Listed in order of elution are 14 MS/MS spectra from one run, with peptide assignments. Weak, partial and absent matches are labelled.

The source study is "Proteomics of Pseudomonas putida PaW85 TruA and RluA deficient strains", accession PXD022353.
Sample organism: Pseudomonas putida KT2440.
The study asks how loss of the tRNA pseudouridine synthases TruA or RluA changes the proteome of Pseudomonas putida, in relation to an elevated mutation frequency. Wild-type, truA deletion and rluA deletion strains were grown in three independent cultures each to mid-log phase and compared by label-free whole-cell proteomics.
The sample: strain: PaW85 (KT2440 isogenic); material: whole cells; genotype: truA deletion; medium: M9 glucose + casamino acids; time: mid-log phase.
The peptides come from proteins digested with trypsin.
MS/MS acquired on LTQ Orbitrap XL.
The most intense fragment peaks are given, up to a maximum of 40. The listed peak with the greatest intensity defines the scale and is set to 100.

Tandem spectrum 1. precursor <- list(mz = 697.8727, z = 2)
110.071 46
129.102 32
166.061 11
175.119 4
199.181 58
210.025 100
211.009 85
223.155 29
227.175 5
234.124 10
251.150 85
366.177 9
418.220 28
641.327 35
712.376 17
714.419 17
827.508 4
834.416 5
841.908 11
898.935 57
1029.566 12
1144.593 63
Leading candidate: LHDSDIGLLANAR
Estimated probability: 99%
Alternative assignments: none
Annotated peaks:
110.071  imm(H)
175.119  y1
199.181  internal-LL-28
223.155  a2
227.175  internal-LL
251.150  b2
366.177  b3
641.327  y12(2+)
714.419  y7
827.508  y8
1029.566  y10
1144.593  y11

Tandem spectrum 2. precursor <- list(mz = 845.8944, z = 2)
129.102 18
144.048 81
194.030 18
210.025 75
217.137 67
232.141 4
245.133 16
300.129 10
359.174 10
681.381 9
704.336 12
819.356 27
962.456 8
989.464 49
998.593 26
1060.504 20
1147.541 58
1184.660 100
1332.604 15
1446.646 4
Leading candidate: MINGQSAGIDGDQWAK
Estimated probability: 90%
Alternative assignments: none
Annotated peaks:
129.102  y1-18
217.137  a2
245.133  b2
300.129  internal-NGQ
359.174  b3
704.336  y6
819.356  y7
989.464  y9
1060.504  y10
1147.541  y11
1332.604  y13
1446.646  y14

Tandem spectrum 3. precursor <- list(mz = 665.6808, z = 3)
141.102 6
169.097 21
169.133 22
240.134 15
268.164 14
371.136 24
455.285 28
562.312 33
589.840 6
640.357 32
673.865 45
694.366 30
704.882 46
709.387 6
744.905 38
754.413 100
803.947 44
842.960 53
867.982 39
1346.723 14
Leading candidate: EMGAVVETGPDGRPPLTIR
Estimated probability: 90%
Alternative assignments: none
Annotated peaks:
371.136  b4-18
455.285  y8(2+)
589.840  y11(2+)
640.357  y12(2+)
704.882  y13(2+)
754.413  y14(2+)
803.947  y15(2+)
867.982  y17(2+)

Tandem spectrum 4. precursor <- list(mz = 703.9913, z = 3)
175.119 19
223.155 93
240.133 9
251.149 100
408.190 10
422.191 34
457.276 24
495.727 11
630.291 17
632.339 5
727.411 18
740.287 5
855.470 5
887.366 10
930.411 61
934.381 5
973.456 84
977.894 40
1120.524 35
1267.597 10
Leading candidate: HLPENDHFFPEDQITDR
Estimated probability: 90%
Alternative assignments: none
Annotated peaks:
175.119  y1
223.155  a2
251.149  b2
422.191  b7(2+)
495.727  b8(2+)
632.339  y5
930.411  y15(2+)
973.456  y8
1120.524  y9
1267.597  y10

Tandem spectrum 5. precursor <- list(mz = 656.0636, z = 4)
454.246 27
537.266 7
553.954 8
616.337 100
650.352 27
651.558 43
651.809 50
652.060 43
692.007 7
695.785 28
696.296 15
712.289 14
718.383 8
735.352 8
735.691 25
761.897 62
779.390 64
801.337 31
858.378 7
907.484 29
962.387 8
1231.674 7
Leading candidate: SSDKMYYSHSGFPGGIKEINFEK
Estimated probability: 99%
Alternative assignments: none
Annotated peaks:
454.246  y7(2+)
537.266  y4
553.954  y15(3+)
616.337  y11(2+)
650.352  y5
651.558  precursor-18(4+)
651.809  precursor-17(4+)
652.060  precursor-17(4+) 13C
695.785  b12(2+)
712.289  b6
718.383  y13(2+)
735.352  y19(3+)
761.897  y14(2+)
779.390  y6
801.337  b15(2+)
907.484  y7
962.387  b8
1231.674  y11

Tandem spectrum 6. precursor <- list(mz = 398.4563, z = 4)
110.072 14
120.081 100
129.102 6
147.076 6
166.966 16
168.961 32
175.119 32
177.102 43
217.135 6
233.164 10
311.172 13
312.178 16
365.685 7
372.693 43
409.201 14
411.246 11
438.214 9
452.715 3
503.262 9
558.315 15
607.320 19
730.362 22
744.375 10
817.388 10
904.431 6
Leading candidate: FLGNAALSSGDFVHR
Estimated probability: 99%
Alternative assignments: none
Annotated peaks:
110.072  imm(H)
120.081  imm(F)
175.119  y1
233.164  a2
312.178  y2
365.685  y6(2+)
409.201  y7(2+)
411.246  y3
452.715  y8(2+)
503.262  b5
558.315  y4
730.362  y6
817.388  y7
904.431  y8

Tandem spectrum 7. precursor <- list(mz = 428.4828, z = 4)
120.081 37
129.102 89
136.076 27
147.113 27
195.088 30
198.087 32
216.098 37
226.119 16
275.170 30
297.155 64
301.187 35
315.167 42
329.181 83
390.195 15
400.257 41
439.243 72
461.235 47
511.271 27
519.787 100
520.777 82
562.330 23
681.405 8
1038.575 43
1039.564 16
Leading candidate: GHLWNLRYPLADGAK
Estimated probability: 99%
Alternative assignments: none
Annotated peaks:
129.102  y1-18
136.076  imm(Y)
147.113  y1
195.088  b2
275.170  y3
390.195  y4
439.243  b7(2+)
461.235  y5
520.777  b8(2+)

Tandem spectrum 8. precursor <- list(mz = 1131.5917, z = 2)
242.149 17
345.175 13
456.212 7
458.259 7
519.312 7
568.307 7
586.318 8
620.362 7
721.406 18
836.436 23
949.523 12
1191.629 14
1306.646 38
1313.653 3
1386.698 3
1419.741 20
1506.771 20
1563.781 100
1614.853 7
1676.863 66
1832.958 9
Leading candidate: LQSTGVLGSIDNQIDTTTGTLK
Estimated probability: 70%
Alternative assignments: LQSTGVLGSLDNQIDTTTGTLK 30%
Mass alone cannot separate the I and L versions.
Annotated peaks for the first candidate:
242.149  b2
345.175  internal-STGV
519.312  y5
568.307  b6-18
586.318  b6
620.362  y6
721.406  y7
836.436  y8
949.523  y9
1191.629  y11
1306.646  y12
1313.653  b13
1419.741  y13
1506.771  y14
1563.781  y15
1676.863  y16
1832.958  y18

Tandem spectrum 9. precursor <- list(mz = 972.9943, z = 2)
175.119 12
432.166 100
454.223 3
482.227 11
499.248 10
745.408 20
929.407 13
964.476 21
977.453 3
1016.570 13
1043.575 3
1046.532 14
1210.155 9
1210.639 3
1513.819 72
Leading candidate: RC[+57.0215]DPATLDASLSQLIER
Estimated probability: 90%
Alternative assignments: none
Annotated peaks:
175.119  y1
432.166  b3
745.408  y6
929.407  b8
964.476  precursor-17(2+)
1016.570  y9
1513.819  y14

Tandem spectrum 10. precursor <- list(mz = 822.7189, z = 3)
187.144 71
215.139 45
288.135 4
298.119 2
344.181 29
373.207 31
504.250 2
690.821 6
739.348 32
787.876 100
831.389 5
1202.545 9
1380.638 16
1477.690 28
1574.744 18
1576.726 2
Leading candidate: TLEWSTSSPPPFYNFAHMPEK
Estimated probability: 80%
Alternative assignments: TIEWSTSSPPPFYNFAHMPEK 10%
Mass alone cannot separate the I and L versions.
Annotated peaks for the first candidate:
187.144  a2
215.139  b2
344.181  b3
373.207  y3
504.250  y4
690.821  y11(2+)
739.348  y12(2+)
787.876  y13(2+)
831.389  y14(2+)
1380.638  y11
1477.690  y12
1574.744  y13

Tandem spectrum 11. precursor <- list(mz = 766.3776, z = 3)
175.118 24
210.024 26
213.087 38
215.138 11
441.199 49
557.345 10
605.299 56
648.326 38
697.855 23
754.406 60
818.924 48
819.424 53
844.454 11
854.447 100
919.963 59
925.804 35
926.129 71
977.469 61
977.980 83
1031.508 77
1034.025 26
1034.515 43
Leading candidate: ETLDMAELVYSGRFDLNPAR
Estimated probability: 99%
Alternative assignments: none
Annotated peaks:
175.118  y1
213.087  b2-18
215.138  internal-TL
441.199  b4-18
648.326  y11(2+)
697.855  y12(2+)
754.406  y13(2+)
818.924  y14(2+)
819.424  y14(2+) 13C
854.447  y15(2+)
919.963  y16(2+)
977.469  y17(2+)
977.980  b17(2+)
1034.025  y18(2+)

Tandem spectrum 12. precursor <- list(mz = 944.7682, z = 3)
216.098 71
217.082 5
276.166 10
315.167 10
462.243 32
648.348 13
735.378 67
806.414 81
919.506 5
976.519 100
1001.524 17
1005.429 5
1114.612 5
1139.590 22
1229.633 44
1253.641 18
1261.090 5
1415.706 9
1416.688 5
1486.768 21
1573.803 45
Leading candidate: FTDEAQALEWANDSNYGLASSVWTR with an M+1 precursor
Estimated probability: 70%
Alternative assignments: FTDEAQALEWANDSDYGLASSVWTR 15%
Another sequence also explains some of the peaks.
Annotated peaks for the first candidate:
217.082  internal-TD
276.166  y2
462.243  y3
648.348  y5
735.378  y6
806.414  y7
919.506  y8
976.519  y9
1139.590  y10
1253.641  y11

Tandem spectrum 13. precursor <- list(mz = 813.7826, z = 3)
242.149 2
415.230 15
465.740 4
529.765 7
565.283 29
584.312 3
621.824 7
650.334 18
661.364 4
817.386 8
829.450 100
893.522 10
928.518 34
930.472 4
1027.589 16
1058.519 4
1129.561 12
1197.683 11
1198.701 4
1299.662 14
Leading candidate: FGLQGGDAALQALGLVVPAAAGSTVR
Estimated probability: 90%
Alternative assignments: none
Annotated peaks:
242.149  internal-LQ
415.230  y9(2+)
661.364  y7
817.386  b9
829.450  y9
928.518  y10
930.472  b10
1027.589  y11
1058.519  b11
1129.561  b12
1197.683  y13
1299.662  b14

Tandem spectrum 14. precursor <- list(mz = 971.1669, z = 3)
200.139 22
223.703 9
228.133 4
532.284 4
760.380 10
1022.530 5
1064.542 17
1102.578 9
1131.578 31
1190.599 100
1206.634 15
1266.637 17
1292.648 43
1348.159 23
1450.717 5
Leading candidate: AKQGFPFELISDKDEALC[+57.0215]QLFDVIK
Estimated probability: 90%
Alternative assignments: none
Annotated peaks:
200.139  b2
532.284  b5
1022.530  y8
1190.599  y20(2+)
1206.634  y10
1292.648  y22(2+)
1348.159  y23-17(2+)
1450.717  y12